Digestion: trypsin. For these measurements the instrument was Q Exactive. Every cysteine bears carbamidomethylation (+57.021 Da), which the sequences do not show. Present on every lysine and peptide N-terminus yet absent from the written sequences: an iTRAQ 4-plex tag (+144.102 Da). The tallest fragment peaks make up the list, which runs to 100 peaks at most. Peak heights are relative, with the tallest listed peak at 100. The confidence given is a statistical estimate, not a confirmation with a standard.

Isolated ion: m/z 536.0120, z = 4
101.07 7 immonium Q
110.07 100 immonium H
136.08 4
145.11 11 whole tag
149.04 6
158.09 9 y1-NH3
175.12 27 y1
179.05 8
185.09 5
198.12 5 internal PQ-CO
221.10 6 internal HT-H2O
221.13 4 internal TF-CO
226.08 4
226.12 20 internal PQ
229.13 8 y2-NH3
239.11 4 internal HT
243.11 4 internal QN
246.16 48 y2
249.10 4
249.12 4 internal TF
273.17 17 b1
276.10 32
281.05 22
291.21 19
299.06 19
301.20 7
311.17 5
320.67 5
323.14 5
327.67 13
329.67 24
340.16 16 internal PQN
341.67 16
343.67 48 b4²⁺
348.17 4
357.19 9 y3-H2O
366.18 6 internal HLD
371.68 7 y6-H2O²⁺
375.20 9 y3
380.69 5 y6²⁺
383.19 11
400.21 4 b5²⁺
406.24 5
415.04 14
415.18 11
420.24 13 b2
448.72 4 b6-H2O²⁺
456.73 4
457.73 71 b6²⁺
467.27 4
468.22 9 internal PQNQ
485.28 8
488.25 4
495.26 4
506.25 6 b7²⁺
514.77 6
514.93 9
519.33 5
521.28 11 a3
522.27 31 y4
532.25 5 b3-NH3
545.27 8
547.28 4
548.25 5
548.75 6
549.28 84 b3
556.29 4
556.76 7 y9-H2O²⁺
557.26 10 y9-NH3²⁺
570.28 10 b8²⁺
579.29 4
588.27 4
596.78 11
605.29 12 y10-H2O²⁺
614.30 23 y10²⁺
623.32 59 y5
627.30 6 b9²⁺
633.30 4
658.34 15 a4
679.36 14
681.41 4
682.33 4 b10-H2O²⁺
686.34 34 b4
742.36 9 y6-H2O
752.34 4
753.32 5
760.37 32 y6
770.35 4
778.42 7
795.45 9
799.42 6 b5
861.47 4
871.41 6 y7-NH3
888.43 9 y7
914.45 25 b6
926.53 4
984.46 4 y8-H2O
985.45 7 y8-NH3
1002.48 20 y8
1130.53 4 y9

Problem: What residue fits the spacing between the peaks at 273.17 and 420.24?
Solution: It works out to 147.07, which fits phenylalanine (F) (residue mass 147.07).

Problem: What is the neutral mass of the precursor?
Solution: 2140.019 Da, calculated as (m/z − 1.00728) × 4.

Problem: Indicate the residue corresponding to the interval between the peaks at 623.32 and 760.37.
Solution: The gap equals 137.05 and corresponds to histidine (H), which has a residue mass of 137.06.

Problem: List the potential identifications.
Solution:
  QFEHLDPQNQHTFEAR: 99%

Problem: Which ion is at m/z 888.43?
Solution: The peak at m/z 888.43 is y7: the last 7 residues (QHTFEAR), charge 1+.